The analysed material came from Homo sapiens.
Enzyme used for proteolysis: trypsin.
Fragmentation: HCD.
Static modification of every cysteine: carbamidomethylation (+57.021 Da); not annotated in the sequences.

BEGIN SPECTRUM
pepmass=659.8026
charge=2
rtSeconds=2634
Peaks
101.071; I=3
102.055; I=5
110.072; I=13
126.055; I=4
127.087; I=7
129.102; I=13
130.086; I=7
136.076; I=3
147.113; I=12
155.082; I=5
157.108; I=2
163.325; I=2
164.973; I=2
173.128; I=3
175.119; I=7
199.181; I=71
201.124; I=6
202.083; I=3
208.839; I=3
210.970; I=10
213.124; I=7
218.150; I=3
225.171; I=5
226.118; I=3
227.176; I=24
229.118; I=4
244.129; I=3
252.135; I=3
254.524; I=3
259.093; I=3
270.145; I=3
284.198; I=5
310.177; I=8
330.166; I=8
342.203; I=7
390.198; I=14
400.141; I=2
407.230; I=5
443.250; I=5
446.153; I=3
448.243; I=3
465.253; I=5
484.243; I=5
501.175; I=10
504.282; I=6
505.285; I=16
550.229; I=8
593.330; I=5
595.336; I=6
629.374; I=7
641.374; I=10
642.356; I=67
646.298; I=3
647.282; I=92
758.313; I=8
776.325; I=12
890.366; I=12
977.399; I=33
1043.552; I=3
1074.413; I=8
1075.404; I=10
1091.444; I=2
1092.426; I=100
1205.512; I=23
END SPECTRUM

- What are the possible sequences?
  ILDSNEPCGGQ(+0.98)K
Assignment confidence: high, 99%

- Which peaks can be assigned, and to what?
  y10 = 1092.426, y6 = 647.282, a2 = 199.181, y9 = 977.399, b2 = 227.176, y11 = 1205.512, y4 = 390.198, y1-H2O = 129.102, y7 = 776.325, y8 = 890.366, y1 = 147.113, y10-NH3 = 1075.404, int(NEPC) = 501.175, y7-H2O = 758.313, y5 = 550.229, y10-H2O = 1074.413, b3 = 342.203, y1-NH3 = 130.086, int(LD-CO) = 201.124, imm. E = 102.055, int(LD) = 229.118, int(SN) = 202.083, int(DSNE) = 446.153